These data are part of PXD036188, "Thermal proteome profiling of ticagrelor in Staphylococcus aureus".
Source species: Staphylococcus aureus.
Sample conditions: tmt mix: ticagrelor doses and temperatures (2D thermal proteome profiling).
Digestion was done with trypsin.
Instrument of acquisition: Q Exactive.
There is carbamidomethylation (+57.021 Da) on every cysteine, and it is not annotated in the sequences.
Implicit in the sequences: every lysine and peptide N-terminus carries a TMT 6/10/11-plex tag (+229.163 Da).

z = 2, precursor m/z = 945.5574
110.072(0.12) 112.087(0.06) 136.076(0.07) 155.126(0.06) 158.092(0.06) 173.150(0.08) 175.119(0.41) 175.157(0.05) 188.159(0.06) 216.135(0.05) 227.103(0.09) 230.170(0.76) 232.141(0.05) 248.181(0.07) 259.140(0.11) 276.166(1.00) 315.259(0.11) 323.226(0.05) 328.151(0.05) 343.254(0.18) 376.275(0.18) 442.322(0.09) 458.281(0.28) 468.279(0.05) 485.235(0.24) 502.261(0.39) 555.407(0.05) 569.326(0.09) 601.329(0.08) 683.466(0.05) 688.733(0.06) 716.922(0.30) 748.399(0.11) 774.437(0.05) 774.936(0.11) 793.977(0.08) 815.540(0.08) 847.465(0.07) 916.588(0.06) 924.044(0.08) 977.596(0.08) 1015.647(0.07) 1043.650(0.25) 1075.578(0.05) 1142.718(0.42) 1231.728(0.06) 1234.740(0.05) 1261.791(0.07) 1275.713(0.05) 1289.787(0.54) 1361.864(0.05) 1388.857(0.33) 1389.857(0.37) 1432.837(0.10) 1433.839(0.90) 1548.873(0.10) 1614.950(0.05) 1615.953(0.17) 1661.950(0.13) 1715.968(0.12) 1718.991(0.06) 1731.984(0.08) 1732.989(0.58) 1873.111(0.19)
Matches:
  LDKEVVFVPETR	almost certain
Modifications: only the fixed ones | Error: -1.3 ppm | Measured neutral mass: 1889.100 Da
Matched peaks:
276.166  y(2)+
230.170  tag ion
1289.787  b(7)+
1142.718  b(6)+
175.119  y(1)+
502.261  y(4)+
1389.857  b(8)+ 13C
1388.857  b(8)+
716.922  y(10)++
458.281  b(2)+
1043.650  b(5)+
485.235  y(4)-NH3+
343.254  b(1)+
315.259  a(1)+
259.140  y(2)-NH3+
748.399  y(6)+
1432.837  y(10)+
227.103  PE internal
601.329  y(5)+
815.540  b(3)+
847.465  y(7)+
1261.791  a(7)+
158.092  y(1)-NH3+
112.087  R-NH3 immonium
1075.578  y(9)+
774.437  y(11)++
1614.950  b(10)+
328.151  PET internal